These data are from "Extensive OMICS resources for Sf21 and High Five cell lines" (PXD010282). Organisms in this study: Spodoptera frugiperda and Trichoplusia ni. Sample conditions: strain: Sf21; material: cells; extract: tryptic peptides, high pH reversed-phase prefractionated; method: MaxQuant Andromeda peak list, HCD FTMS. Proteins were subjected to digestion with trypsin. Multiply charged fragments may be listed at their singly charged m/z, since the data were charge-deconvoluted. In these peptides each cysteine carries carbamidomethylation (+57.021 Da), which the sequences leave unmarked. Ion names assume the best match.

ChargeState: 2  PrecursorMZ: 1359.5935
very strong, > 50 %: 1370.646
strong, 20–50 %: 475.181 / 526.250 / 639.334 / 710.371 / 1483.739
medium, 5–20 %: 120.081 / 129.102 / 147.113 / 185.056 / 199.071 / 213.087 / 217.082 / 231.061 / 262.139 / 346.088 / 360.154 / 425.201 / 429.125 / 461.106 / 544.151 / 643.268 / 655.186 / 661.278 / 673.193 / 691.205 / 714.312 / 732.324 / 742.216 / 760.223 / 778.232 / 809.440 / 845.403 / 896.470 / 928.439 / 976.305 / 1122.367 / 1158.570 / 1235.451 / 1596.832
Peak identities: y1 = 147.113, y2 = 262.139, y3 = 425.201, y4 = 526.250, y5 = 639.334, y6 = 710.371, y7 = 809.440, y8 = 896.470, y10 = 1158.570, y12 = 1370.646, y13 = 1483.739, b2 = 231.061, b3 = 346.088, b6 = 691.205, b7 = 778.232, b10 = 1122.367, b11 = 1235.451, y1-H2O = 129.102, b5-H2O = 544.151, b6-H2O = 673.193, b7-H2O = 760.223, b9-H2O = 976.305, internal DT-H2O = 199.071, internal PD = 213.087, internal DT = 217.082, internal PDF = 360.154, internal PDFD = 475.181, internal PDFDSV = 661.278, F immonium = 120.081
Suggested sequence: DN(deam)DDTESSEQLLPDFDSVALTYDK
How sure: strong
Modifications: deamidation on N2
Theoretical neutral mass: 2717.1716 Da
Cleavages seen: 16 of 23
Organism: Spodoptera frugiperda
Neutral mass: 2717.172 Da